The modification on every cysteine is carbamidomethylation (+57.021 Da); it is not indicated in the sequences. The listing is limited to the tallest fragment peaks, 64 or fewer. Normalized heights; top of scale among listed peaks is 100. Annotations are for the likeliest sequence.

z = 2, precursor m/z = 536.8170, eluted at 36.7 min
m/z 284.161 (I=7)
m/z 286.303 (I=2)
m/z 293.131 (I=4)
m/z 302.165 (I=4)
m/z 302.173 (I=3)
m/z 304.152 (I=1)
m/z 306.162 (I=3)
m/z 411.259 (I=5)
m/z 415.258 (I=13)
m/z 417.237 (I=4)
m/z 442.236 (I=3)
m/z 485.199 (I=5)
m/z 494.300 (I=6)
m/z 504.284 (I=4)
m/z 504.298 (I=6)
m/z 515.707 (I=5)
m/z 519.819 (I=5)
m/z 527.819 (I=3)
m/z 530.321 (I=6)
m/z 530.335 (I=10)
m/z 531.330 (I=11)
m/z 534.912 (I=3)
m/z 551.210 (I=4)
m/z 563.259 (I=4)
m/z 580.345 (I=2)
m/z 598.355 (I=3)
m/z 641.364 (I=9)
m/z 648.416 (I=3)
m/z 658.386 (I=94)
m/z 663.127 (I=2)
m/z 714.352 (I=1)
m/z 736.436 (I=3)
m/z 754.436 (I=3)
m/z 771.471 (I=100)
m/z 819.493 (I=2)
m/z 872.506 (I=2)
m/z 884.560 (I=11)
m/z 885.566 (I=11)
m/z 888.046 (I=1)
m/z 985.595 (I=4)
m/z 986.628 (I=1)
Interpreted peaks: 284.161 b3-H2O, 302.173 b3, 415.258 b4, 527.819 parent-H2O^2, 530.335 y4, 641.364 y5-NH3, 658.386 y5, 754.436 y6-NH3, 771.471 y6, 884.560 y7, 885.566 y7+i, 985.595 y8
Candidate peptides: {"STIIQILER": "confident, 99%"}
Modifications: none; Formula: C47H85N13O15; Calculated monoisotopic mass: 1071.6288 Da; Mass error: -8.7 ppm; Explained intensity: 72%; From protein: Eukaryotic translation initiation factor 3 subunit L (LOC104230924, A0A1U7X6P0); Residues whose order the peaks leave open: I6-R9

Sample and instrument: Taxon: Nicotiana benthamiana. The digestion used trypsin.